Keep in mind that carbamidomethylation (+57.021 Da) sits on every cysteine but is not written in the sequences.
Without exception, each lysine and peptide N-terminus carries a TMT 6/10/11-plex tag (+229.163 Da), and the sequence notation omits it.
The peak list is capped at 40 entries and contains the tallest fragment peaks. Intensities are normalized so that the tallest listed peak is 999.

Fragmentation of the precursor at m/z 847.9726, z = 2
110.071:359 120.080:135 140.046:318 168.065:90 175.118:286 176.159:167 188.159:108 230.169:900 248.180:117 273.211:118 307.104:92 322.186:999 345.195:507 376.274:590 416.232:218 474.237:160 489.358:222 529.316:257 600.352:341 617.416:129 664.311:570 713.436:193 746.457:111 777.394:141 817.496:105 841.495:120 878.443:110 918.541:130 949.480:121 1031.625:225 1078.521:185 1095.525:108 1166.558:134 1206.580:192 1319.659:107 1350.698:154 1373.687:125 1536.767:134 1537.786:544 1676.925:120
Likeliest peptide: DGFDLTAEQIK - 0.99
Elemental formula: C70[13C]8H125N15[15N]2O24
Error: +0.8 ppm
Intensity explained: 46%
Bonds covered: 8 of 10
Source protein: Thymidine phosphorylase (NEMVEDRAFT_v1g241446, A7RXX2)
Location: 15-25
Taxon: Nematostella vectensis
Precursor neutral mass: 1693.931 Da
Annotation: 376.274 is y1 | 489.358 is y2 | 617.416 is y3 | 746.457 is y4 | 817.496 is y5 | 918.541 is y6 | 1031.625 is y7 | 345.195 is b1 | 664.311 is b4 | 777.394 is b5 | 878.443 is b6 | 949.480 is b7 | 1078.521 is b8 | 1206.580 is b9 | 1319.659 is b10 | 120.080 is immonium F | 230.169 is whole tag

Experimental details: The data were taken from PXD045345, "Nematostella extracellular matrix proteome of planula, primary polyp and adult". Species sampled: Nematostella vectensis. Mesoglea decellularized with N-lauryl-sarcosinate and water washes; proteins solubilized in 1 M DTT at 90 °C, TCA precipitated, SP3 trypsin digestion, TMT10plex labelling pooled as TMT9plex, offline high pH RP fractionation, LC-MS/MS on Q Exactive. Sample conditions: material: decellularized mesoglea (extracellular matrix). enzyme=trypsin. The spectra were recorded on Q Exactive.